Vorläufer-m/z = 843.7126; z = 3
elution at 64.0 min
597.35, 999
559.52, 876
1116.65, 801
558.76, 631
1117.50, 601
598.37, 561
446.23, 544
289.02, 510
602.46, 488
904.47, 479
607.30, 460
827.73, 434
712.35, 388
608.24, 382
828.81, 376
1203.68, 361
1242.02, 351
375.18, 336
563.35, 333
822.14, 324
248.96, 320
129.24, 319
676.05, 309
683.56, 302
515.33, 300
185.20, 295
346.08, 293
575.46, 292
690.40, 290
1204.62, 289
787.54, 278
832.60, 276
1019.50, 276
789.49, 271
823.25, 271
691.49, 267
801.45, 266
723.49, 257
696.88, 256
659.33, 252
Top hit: TM[Oxidation]NTYLGAC[Carbamidomethyl]QGLSPDDVDEATVR
Confidence: 90%
Modifications: oxidation on M2 and carbamidomethylation on C9
Elemental formula: C103H165N29O41S2
Theoretical neutral mass: 2528.1159 Da
Precursor mass error: +0.0 ppm
Share of listed intensity explained: 42%
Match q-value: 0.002
Source protein: Adenosine kinase (BK022_13395, A0A1S1P509)
Species: Methylorubrum extorquens
Measured neutral mass: 2528.116 Da
Residues the ladder does not order: T1-M2, N3-G11, T21-R23
Explained peaks: 1116.65 is y10; 558.76 is y10^2; 1117.50 is y10 M+1; 446.23 is y4; 602.46 is y11^2; 904.47 is y8; 607.30 is b11^2; 1203.68 is y11; 375.18 is y3; 248.96 is b2; 346.08 is b3-NH3 or y6^2; 575.46 is y5; 690.40 is y6; 1204.62 is y11 M+1; 1019.50 is y9; 789.49 is y7

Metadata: The sample was prepared from Methylorubrum extorquens PA1. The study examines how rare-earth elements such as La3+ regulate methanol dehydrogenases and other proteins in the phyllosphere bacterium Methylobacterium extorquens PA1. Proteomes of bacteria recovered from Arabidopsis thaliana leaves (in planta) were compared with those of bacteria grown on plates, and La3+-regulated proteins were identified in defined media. Experimental condition: strain: PA1; material: bacterial cells. Protein digestion was performed with trypsin. Instrument: Orbitrap Fusion (fragmentation by HCD). Fragment tolerance: 0.5 m/z.